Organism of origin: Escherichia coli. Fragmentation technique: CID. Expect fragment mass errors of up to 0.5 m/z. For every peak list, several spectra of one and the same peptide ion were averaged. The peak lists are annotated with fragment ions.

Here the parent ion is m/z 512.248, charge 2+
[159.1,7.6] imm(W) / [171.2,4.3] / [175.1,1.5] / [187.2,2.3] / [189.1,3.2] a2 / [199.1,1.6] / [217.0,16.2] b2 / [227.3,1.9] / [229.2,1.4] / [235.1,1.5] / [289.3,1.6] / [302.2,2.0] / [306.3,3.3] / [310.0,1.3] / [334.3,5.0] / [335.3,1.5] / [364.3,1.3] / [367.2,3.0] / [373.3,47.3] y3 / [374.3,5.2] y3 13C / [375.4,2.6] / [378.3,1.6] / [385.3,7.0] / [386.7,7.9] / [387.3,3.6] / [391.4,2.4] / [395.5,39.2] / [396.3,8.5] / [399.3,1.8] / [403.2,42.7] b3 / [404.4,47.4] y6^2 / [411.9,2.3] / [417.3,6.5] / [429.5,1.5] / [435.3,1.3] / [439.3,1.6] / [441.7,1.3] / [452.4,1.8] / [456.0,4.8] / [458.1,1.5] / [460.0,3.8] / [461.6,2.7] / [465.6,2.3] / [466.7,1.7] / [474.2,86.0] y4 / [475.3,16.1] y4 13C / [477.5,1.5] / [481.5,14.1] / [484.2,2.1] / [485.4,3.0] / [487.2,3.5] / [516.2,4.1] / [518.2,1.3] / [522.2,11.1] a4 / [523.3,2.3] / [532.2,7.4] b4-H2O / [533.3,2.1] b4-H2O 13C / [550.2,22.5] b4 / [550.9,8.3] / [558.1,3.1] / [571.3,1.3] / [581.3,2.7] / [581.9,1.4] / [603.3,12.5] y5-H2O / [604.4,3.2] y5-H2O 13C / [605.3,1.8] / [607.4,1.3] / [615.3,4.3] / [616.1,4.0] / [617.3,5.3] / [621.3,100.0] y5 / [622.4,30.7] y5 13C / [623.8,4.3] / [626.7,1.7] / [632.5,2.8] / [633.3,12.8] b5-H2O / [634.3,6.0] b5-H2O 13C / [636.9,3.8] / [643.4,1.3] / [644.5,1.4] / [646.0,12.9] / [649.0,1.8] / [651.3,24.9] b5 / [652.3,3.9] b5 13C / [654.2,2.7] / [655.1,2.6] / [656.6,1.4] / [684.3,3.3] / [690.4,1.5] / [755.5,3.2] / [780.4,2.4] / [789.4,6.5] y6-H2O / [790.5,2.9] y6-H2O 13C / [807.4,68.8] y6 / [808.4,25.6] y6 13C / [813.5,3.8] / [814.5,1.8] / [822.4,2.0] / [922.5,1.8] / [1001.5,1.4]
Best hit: TDWFTPTR
Est. probability: 0.99
Also possible: none close
Mods: none
Intensity explained: 70%
Backbone bonds with an ion: 4 of 7
Protein match: Probable ABC transporter periplasmic-binding protein SapA (sapA, Q47622)
Location: 109-116